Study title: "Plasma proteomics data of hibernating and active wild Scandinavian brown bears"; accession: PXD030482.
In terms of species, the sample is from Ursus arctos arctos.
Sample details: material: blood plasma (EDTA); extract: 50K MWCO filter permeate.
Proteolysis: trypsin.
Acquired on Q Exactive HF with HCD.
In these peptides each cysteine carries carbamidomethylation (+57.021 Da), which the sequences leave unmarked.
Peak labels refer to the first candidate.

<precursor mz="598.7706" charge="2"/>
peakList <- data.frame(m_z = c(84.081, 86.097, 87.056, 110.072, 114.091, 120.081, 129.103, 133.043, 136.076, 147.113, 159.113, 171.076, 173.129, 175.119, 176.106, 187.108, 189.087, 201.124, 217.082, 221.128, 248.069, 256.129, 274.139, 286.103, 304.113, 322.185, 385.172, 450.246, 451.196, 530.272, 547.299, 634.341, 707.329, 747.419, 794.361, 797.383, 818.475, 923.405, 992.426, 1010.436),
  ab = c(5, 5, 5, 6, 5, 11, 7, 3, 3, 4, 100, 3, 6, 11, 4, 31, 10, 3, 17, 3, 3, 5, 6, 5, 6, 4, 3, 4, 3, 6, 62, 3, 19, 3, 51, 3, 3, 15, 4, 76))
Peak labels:
- 175.119: y1
- 322.185: y2
- 450.246: y4
- 547.299: y5
- 707.329: y6
- 794.361: y7
- 923.405: y8
- 1010.436: y9
- 187.108: b2
- 274.139: b3
- 530.272: y5-17
- 992.426: y9-18
- 256.129: b3-18
- 385.172: b4-18
- 159.113: a2
- 189.087: int(SE-28)
- 217.082: int(SE)
- 248.069: int(SC)
- 286.103: int(SES-18)
- 304.113: int(SES)
- 120.081: F immonium
- 133.043: C(cam) immonium
Proposed sequence: SVSESCPGAFR (99%)
PTMs: only the fixed ones | Molecular formula: C49H77N15O18S | Bonds covered: 8 of 10 | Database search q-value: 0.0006 | Specificity: one end was not made by the enzyme